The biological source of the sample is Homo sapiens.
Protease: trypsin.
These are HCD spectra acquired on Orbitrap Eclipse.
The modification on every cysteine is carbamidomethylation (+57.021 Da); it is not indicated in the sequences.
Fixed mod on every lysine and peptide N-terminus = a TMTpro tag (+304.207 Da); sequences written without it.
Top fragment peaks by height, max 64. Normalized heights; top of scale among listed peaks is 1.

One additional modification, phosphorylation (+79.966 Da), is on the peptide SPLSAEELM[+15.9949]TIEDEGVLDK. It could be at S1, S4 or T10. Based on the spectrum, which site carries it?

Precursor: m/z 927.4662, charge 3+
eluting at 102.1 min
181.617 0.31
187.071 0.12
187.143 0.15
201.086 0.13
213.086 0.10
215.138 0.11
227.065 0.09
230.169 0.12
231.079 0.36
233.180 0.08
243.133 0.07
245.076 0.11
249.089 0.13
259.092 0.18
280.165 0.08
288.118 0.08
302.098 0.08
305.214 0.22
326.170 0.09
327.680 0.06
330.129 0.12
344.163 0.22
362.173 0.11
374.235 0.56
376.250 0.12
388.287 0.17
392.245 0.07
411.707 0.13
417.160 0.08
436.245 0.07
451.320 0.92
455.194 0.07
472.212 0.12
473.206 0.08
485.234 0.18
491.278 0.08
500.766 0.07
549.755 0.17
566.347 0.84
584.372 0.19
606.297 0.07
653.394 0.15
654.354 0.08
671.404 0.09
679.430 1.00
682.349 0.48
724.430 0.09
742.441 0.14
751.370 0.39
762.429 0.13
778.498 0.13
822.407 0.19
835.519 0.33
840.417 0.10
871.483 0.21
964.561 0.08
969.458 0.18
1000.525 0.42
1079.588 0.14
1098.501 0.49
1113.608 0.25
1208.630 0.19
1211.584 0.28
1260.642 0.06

Result: site S1, S[+79.9663]PLSAEELM[+15.9949]TIEDEGVLDK. The fragment evidence, b1 at 472.212 and b3 at 682.349, agrees with S1 but not with S4. When tested against b3 at 682.349, b7 at 1098.501 and b8 at 1211.584, the placement at S1 holds and the placement at T10 does not.

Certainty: firm
What each peak is: internal-EG (187.07); internal-TI-CO (187.14); internal-AE (201.09); internal-TI (215.14); internal-ED-H2O (227.07); internal-M[+15.9949]T-H2O (231.08); internal-EL (243.13); internal-ED (245.08); internal-M[+15.9949]T (249.09); internal-EE (259.09); internal-SAE (288.12); internal-DEG (302.10); whole tag (305.21); internal-AEE (330.13); internal-LM[+15.9949]T-H2O (344.16); internal-LM[+15.9949]T (362.17); internal-SAEE (417.16); y1 (451.32); b1 (472.21); y2 (566.35); b3-H3PO4 (584.37); a3 (654.35); b4-H3PO4 (671.40); y3 (679.43); b3 (682.35); b5-H3PO4 (742.44); b4-H2O (751.37); y4 (778.50); b5-H2O (822.41); y5 (835.52); b5 (840.42); b6-H3PO4 (871.48); y6 (964.56); b6 (969.46); b7-H3PO4 (1000.53); y7 (1079.59); b7 (1098.50); b8-H3PO4 (1113.61); y8 (1208.63); b8 (1211.58); b9-H3PO4 (1260.64)